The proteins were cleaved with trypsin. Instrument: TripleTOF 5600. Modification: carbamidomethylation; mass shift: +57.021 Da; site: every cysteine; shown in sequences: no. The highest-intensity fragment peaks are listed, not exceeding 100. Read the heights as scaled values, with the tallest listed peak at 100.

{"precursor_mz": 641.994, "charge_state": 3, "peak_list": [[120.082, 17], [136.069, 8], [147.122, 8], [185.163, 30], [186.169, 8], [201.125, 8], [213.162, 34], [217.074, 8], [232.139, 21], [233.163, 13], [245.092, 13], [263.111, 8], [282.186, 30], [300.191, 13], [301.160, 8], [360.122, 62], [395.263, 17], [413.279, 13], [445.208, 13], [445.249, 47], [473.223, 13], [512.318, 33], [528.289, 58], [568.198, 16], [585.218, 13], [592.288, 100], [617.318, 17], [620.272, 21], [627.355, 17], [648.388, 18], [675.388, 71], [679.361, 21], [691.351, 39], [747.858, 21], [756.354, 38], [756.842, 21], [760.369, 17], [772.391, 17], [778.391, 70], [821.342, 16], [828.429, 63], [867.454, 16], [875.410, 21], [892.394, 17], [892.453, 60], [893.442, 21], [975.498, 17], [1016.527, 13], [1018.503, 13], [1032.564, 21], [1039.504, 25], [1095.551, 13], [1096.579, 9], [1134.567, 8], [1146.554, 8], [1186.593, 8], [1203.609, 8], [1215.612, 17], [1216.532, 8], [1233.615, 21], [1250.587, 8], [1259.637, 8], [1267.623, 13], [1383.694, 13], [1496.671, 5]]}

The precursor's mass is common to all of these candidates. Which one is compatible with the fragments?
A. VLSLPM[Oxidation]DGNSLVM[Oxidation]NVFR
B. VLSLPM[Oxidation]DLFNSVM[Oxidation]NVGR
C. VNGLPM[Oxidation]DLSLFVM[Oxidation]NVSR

B, sequence VLSLPM[Oxidation]DLFNSVM[Oxidation]NVGR.

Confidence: 99%
Marked peaks: 120.082 immonium F, 185.163 a2, 201.125 internal-LS, 213.162 b2, 232.139 y2, 282.186 b3-H2O, 300.191 b3, 360.122 internal-PM[Oxidation]D, 395.263 b4-H2O, 413.279 b4, 445.249 y4, 528.289 y5-CH4SO, 592.288 y5, 620.272 internal-PM[Oxidation]DLF, 627.355 y6-CH4SO, 691.351 y6, 756.354 y13(2+), 760.369 y7-H2O, 772.391 b7, 778.391 y7, 828.429 y8-CH4SO, 867.454 b8-H2O, 875.410 y8-NH3, 975.498 y9-CH4SO, 1032.564 b9, 1039.504 y9, 1134.567 y10-H2O, 1203.609 y11-CH4SO, 1215.612 b11-H2O, 1233.615 b11, 1250.587 y11-NH3, 1267.623 y11